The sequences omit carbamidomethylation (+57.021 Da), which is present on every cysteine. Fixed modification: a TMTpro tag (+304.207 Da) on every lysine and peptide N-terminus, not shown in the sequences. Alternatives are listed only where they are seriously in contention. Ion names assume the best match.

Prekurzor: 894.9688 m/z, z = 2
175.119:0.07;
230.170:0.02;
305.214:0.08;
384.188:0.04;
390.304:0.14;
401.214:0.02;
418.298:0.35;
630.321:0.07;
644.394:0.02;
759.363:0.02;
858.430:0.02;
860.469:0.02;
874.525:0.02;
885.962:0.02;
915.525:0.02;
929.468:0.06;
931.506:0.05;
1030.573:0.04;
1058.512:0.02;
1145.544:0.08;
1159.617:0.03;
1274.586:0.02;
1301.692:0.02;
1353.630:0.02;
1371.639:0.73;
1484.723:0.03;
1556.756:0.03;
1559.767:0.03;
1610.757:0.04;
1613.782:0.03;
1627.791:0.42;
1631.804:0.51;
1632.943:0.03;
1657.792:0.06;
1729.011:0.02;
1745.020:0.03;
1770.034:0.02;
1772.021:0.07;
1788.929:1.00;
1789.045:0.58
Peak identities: y1 +R = 175.119; y3 +PE = 401.214; y6 +AAS = 630.321; y7 +E = 759.363; y8 +V = 858.430; y9 +A = 929.468; y10 +E = 1058.512; y11 +S = 1145.544; y12 +E = 1274.586; y13 +P = 1371.639; b1 +L = 418.298; b3 +PE = 644.394; b5 +SE = 860.469; b6 +A = 931.506; b7 +V = 1030.573; b8 +E = 1159.617; b10 +AA = 1301.692; y3-17 = 384.188; y13-18 = 1353.630; a1 = 390.304; precursor-18^2 = 885.962; precursor = 1788.929; tag ion = 305.214
Match: LPESEAVEAASPER [99%]
Modifications: only the fixed ones
Formula: C70[13C]7H126N18[15N]2O28
Protein's organism: Rattus norvegicus
Order taken from the database: P12-E13

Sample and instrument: Sample from Rattus norvegicus. Sample conditions: material: hippocampus; time: aged (70 weeks old at start); tmt mix: ethanol gavage and water gavage rats; fraction: 9. Enzyme used for proteolysis: trypsin. The measurements were made on Q Exactive HF.